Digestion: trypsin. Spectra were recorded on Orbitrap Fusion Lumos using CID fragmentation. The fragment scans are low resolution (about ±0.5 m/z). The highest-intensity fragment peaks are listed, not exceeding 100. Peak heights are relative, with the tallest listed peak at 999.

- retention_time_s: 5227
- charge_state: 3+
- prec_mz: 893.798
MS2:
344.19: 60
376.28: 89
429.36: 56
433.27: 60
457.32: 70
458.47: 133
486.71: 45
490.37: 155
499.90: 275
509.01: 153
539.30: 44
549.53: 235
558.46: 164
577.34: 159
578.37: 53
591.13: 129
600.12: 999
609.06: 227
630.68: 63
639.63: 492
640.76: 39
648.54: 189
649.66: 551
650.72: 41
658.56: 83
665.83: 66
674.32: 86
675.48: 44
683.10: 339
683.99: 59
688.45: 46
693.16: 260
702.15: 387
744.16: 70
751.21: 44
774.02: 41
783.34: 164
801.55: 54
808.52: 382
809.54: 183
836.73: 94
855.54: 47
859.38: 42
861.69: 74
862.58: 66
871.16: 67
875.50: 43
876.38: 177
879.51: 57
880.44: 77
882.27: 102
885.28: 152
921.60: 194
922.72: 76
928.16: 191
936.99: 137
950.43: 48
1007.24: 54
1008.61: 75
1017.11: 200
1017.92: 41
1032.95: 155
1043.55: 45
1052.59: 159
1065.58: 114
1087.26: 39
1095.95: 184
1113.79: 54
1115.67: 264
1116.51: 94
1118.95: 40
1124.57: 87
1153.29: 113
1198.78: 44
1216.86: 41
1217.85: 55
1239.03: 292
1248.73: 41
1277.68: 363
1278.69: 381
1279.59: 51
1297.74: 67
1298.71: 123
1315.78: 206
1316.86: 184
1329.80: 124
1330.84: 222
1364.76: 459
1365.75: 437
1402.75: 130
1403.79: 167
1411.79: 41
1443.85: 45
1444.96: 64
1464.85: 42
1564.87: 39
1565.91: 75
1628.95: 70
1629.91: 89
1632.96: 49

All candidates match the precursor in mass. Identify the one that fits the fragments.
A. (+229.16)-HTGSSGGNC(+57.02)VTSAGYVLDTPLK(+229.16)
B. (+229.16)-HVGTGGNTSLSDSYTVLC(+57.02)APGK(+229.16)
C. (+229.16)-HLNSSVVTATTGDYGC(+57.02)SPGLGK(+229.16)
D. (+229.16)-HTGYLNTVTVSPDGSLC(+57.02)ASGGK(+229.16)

(D)
How many b and y ions match? 5 for A, 4 for B, 3 for C and 33 for D.

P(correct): 99%
Fragment matches: 376.28 = y1, 433.27 = y2, 458.47 = b6^2, 490.37 = y3, 509.01 = b7^2, 558.46 = b8^2, 577.34 = y4, 578.37 = y4+i, 591.13 = y10^2, 609.06 = b9^2, 639.63 = y11^2, 648.54 = y5, 658.56 = b10^2, 683.10 = y12^2, 688.45 = b4, 693.16 = b11-H2O^2, 702.15 = b11^2, 783.34 = y14^2, 801.55 = b5, 808.52 = y6, 809.54 = y6+i, 836.73 = b14^2, 921.60 = y7, 922.72 = y7+i, 936.99 = b16^2, 1008.61 = y8, 1065.58 = y9, 1095.95 = b19^2, 1115.67 = b8, 1116.51 = b8+i, 1198.78 = b9-H2O, 1216.86 = b9, 1277.68 = y11, 1297.74 = b10-H2O, 1298.71 = b10-NH3, 1315.78 = b10, 1316.86 = b10+i, 1364.76 = y12, 1365.75 = y12+i, 1402.75 = b11, 1564.87 = y14